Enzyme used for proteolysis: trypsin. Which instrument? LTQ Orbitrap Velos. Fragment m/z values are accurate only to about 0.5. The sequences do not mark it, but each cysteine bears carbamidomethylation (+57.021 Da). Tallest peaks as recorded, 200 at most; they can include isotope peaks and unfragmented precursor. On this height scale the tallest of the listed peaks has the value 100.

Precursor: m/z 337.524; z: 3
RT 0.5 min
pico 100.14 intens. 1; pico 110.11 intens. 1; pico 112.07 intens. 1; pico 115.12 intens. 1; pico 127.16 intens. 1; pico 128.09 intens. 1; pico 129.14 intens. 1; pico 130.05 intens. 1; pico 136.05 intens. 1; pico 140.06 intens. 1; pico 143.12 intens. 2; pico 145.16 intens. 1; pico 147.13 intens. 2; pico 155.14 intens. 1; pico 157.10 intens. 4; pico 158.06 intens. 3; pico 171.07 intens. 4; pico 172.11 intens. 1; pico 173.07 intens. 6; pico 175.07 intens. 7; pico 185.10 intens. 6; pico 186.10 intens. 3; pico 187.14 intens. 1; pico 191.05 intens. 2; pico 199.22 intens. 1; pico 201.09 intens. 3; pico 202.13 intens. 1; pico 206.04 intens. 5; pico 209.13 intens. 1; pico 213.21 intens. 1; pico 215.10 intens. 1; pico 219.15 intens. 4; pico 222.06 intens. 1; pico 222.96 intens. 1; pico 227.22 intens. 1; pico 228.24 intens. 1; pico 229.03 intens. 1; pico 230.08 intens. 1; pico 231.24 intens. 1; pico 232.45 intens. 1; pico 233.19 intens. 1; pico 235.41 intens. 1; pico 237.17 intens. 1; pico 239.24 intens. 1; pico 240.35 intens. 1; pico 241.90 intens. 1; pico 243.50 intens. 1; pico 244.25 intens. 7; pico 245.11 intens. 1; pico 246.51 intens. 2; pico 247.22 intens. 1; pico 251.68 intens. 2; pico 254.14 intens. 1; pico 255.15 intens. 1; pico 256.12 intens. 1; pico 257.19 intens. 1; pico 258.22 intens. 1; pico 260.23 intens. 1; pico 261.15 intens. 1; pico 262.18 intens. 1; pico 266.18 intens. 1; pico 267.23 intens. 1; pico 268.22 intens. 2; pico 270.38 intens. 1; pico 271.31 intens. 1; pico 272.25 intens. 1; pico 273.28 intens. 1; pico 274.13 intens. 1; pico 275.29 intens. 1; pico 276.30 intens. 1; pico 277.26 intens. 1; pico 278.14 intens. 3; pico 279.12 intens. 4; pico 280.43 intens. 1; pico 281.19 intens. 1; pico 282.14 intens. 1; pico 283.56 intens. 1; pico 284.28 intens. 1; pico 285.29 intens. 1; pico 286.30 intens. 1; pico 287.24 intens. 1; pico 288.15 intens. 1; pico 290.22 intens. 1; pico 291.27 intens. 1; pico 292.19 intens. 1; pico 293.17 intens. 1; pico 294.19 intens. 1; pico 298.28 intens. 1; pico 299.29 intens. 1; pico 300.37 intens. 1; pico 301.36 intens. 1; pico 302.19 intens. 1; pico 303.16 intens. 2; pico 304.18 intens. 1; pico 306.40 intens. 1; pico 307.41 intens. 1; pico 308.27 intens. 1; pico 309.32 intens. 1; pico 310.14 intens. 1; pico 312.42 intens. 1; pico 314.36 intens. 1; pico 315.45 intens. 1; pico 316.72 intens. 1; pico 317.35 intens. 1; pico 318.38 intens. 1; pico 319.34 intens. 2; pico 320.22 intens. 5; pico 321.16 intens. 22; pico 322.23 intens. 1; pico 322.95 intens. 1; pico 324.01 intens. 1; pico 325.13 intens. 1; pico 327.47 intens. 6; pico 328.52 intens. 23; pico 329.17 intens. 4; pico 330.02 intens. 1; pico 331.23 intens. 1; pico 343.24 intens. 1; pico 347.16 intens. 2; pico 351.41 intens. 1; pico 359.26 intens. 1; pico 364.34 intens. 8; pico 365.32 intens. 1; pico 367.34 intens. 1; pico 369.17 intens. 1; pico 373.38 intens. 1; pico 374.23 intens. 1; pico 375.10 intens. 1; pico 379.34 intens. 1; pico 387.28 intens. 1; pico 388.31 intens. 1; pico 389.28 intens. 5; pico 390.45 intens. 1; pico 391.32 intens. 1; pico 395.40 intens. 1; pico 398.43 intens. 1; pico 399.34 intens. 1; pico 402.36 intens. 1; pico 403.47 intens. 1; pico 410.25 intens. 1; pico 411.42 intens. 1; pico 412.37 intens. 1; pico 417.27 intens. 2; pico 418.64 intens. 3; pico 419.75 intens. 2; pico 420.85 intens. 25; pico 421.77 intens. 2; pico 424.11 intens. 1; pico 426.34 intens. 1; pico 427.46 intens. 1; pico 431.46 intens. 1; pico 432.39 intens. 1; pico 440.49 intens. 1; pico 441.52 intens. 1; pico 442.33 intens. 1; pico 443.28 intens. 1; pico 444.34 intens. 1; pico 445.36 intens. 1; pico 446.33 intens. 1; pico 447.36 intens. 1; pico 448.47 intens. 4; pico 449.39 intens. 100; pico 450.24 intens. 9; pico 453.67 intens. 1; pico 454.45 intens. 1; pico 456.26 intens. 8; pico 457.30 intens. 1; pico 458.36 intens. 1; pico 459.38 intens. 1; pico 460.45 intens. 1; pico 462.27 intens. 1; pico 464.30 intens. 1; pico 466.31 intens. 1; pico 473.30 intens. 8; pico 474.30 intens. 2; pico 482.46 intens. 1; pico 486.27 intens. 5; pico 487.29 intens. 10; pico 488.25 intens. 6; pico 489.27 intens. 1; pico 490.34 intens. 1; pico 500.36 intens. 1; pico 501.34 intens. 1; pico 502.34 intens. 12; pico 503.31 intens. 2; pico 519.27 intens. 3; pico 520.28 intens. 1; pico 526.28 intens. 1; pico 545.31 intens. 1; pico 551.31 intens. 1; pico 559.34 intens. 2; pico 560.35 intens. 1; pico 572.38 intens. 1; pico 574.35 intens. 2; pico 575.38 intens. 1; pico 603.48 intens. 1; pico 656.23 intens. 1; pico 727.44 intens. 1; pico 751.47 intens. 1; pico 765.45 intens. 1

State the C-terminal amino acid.
Lysine (K).

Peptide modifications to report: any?
No, there is none to report.

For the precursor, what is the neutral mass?
Applying (m/z − 1.00728) × 3 yields 1009.550 Da.

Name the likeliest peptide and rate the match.
LGIAHGDTVK
Confidence: high, 99%

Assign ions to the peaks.
171.07 b_2
328.52 y_6++
364.34 y_7++
420.85 y_8++
449.39 y_9++
502.34 y_5-NH3
503.31 y_5-NH3 isotope
519.27 y_5
520.28 y_5 isotope

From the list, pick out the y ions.
y5, y6, y7, y8 and y9.